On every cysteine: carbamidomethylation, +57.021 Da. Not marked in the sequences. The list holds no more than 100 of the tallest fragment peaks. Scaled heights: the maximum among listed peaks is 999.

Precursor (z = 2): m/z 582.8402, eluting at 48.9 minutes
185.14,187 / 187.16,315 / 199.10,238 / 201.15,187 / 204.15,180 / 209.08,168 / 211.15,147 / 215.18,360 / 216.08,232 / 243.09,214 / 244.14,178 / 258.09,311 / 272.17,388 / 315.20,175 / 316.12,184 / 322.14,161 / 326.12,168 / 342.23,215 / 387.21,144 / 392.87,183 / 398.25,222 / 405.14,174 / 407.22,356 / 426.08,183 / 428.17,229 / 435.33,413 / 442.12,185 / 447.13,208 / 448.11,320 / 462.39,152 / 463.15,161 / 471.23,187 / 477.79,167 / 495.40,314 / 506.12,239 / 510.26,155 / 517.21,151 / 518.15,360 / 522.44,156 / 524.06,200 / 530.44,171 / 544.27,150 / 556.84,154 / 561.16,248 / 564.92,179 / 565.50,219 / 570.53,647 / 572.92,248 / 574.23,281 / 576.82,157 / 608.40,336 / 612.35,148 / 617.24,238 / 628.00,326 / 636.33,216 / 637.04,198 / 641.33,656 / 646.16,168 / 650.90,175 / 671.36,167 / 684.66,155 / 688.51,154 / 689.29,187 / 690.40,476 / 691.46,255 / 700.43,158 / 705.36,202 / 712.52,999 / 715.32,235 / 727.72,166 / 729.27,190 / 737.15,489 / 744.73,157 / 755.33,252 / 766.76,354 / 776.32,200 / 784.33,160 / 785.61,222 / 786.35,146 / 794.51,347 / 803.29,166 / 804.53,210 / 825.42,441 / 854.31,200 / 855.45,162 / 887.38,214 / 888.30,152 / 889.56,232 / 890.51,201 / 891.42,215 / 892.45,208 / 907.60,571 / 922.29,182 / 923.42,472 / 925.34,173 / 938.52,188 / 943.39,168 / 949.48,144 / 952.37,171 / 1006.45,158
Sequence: EPILAAQAVPR (99%)
Calculated monoisotopic mass: 1163.6663 Da
Bonds covered: 8 of 10
Species: Mus musculus
Residues the ladder does not order: E1-P2, P10-R11
Assignments: y7 at 712.52, y6 at 641.33, y5 at 570.53, y8 at 825.42, b4-H2O at 435.33, y2 at 272.17, b8 at 794.51, a2 at 199.10, b7-H2O at 705.36, y9 at 938.52, y4 at 442.12, b2-H2O at 209.08, b3-H2O at 322.14

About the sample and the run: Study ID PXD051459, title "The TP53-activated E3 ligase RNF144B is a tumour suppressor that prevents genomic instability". In terms of species, the sample is from Mus musculus. The sample: material: oncogene-expressing (E1A, HRas G12V) mouse embryonic fibroblasts; genotype: Rnf144b knockdown (shRNA); medium: DMEM with 10% FBS. Digestion was done with trypsin. The measurements used Orbitrap Eclipse as the mass spectrometer and HCD for fragmentation. MS2 resolution: low (0.5 m/z tolerance).